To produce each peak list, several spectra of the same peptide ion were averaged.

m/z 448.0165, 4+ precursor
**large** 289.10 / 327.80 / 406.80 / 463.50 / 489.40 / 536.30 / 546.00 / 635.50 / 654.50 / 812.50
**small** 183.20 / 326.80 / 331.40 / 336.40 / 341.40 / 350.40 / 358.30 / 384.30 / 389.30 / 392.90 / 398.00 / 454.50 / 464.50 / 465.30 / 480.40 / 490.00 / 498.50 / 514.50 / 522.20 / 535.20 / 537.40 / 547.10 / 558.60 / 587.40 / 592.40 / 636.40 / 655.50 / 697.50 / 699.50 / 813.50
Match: SVRNLELLPIPPRER, strong, 90%
Modified residues: none
Elemental formula: C79H137N25O22
Theoretical neutral mass: 1788.0370 Da
Bond coverage: 6 of 14
Protein match: Glutamate synthase [NADH] (glt1, Q9C102)
Organism: Schizosaccharomyces pombe
What each peak is: 289.10 y7^3, 326.80 y8^3, 327.80 y5^2, 350.40 b6^2, 384.30 y6^2, 398.00 b7-18^2, 406.80 b7^2, 454.50 b8-18^2, 463.50 b8^2, 489.40 y8^2, 535.20 y13^3, 546.00 y9^2, 654.50 y5, 655.50 y5+i, 699.50 b6, 812.50 b7, 813.50 b7+i

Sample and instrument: The origin of the sample is Schizosaccharomyces pombe. Fragmentation by CID. Fragment m/z values are accurate only to about 0.5.